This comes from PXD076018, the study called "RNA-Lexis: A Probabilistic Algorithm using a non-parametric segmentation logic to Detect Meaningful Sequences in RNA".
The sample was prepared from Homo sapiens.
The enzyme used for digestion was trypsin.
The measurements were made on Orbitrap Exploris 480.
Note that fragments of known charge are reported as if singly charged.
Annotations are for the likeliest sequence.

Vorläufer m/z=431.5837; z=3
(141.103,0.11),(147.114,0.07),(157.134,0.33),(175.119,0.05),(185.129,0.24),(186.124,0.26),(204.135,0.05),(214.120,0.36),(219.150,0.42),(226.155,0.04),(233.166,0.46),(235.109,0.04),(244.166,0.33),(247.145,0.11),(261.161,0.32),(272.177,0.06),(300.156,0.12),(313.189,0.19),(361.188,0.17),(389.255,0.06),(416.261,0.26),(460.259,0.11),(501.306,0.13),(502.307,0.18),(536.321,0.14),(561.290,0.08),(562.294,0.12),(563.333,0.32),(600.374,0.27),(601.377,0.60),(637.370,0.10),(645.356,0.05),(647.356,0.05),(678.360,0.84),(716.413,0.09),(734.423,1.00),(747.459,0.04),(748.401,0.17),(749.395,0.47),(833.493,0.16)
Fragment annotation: 147.114 is y1 | 219.150 is a2 | 247.145 is b2 | 313.189 is int VNV | 361.188 is b3 | 389.255 is y3 | 460.259 is b4 | 536.321 is y4 | 637.370 is y5 | 716.413 is y6-H2O | 734.423 is y6 | 833.493 is y7
Suggested sequence: FVNVVPTFGK[Carbamidomethyl]K (55%); else FVNVVPTFGKK[Carbamidomethyl] (20%)
Localization is not certain.
Precursor neutral mass: 1291.729 Da